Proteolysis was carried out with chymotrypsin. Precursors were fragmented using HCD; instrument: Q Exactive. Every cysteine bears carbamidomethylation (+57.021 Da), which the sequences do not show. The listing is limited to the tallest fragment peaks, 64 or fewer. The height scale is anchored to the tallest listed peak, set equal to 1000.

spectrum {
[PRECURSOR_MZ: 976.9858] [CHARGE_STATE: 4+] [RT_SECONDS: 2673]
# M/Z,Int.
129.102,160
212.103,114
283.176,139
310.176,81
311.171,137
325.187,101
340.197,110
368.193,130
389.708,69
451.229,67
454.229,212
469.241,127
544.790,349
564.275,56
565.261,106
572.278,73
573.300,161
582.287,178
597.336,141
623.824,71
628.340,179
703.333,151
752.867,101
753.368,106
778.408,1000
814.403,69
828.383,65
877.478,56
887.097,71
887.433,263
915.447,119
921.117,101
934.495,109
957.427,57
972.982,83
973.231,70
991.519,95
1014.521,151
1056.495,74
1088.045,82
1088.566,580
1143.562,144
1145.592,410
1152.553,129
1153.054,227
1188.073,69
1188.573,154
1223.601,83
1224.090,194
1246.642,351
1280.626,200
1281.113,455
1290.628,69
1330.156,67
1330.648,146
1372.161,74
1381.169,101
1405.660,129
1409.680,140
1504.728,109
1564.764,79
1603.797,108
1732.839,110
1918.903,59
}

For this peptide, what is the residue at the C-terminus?
Tyrosine, Y.

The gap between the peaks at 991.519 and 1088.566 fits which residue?
For a gap of 97.047, the match is proline (P), with residue mass 97.053.

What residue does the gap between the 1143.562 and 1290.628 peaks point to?
Spacing 147.066 -> phenylalanine (F), residue mass 147.068.

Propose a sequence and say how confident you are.
LRSVGDGETVEFDVVEGEKGAEAANVTGPGGVPVQGSKY, firm, 99%

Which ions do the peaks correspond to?
y7 778.408
y11 1088.566
y12 1145.592
y13 1246.642
y11(2+) 544.790
b22(2+) iso1 1153.054
y4 454.229
b6 628.340
y5 582.287
y12(2+) 573.300
b23(2+) iso1 1188.573
b13(2+) 703.333
b10 1014.521
b26(2+) iso1 1330.648
b11 1143.562
int. PVQGSK 597.336
int. PGGV 311.171
b22(2+) 1152.553
b13 1405.660
int. PVQGS 469.241
b9 915.447
int. GPG 212.103
b3-NH3 340.197
b16 1732.839
y9 934.495
b14 1504.728
b15 1603.797
y5-NH3 565.261
b14(2+) iso1 753.368
int. PVQ 325.187
b14(2+) 752.867
y10 991.519
y2 310.176
b27-NH3(2+) 1372.161
y13(2+) 623.824
b26(3+) 887.097
y7(2+) 389.708
b23(2+) 1188.073
b12 1290.628
b8 814.403
b26(2+) 1330.156
b18 1918.903
y8 877.478
y5-H2O 564.275

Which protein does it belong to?
Y-box-binding protein 1 (YBX1, P67809), residues 100 to 138.

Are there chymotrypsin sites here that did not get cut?
It contains 2, located after L1 and F12.

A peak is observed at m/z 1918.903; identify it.
At m/z 1918.903 the ion is b18, which denotes the first 18 residues (LRSVGDGETVEFDVVEGE), charge 1+.